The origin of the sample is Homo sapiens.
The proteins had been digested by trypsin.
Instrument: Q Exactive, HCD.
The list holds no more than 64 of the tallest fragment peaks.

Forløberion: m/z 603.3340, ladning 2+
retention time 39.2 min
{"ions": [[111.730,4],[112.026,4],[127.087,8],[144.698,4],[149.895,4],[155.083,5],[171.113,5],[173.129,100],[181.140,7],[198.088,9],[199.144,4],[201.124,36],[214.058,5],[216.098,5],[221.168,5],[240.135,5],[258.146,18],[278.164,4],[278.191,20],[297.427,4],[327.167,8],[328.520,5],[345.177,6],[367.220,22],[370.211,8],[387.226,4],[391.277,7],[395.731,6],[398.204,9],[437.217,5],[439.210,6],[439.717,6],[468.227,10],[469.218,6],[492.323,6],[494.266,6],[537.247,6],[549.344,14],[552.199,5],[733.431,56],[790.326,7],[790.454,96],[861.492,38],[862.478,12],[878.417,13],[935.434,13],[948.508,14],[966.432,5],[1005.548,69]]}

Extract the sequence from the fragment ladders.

The precursor m/z of 603.3340 at charge 2+ translates to a neutral mass of 1204.653 Da.

y ions read from the C-terminal end; the starting point is water plus a proton (19.018):
y1 181.140: +162.122 = R(+6.02)
y2 278.191: +97.051 = P
y3 391.277: +113.086 = L/I
y4 492.323: +101.046 = T
y5 549.344: +57.021 = G
y7 733.431: +184.087 = a gap, perhaps P + S
y8 790.454: +57.023 = G
y9 861.492: +71.038 = A
y11 1005.548: +144.056 = a gap, perhaps G + S
Spacing between the final y ion and MH+: 200.11 = a gap, perhaps L/I + S, or T + V

b ions: N-terminus first, starting mass one proton (1.007):
b2 201.124: +200.117 = a gap, perhaps L/I + S, or T + V
b3 258.146: +57.022 = G
b4 345.177: +87.031 = S

That gives <gap 200.117>GSAG<gap 184.087>GTLPR[Label:13C(6)]; these steps do not settle the rest. L = Leu or Ile.

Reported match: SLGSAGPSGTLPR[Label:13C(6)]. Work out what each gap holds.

200.117 Da is SL, whose residues add up to 200.116.
184.087 Da is PS, whose residues add up to 184.085.
Total: 1204.651 Da calculated, 1204.653 Da from the precursor.

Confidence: 0.99
Assigned peaks:
y1+ +R[Label:13C(6)]	181.140
y2+ +P	278.191
y3+ +L	391.277
y4+ +T	492.323
y5+ +G	549.344
y7+ +PS	733.431
y7++	367.220
y8+ +G	790.454
y8++	395.731
y9+ +A	861.492
y11+ +GS	1005.548
b2+ +SL	201.124
b3+ +G	258.146
b4+ +S	345.177
y11-H2O++	494.266
b3-H2O+	240.135
b4-H2O+	327.167
b5-H2O+	398.204
a2+	173.129
int(GP-CO)	127.087
int(GP)	155.083
int(LG)	171.113
int(GSA-H2O)	198.088
int(GSA)	216.098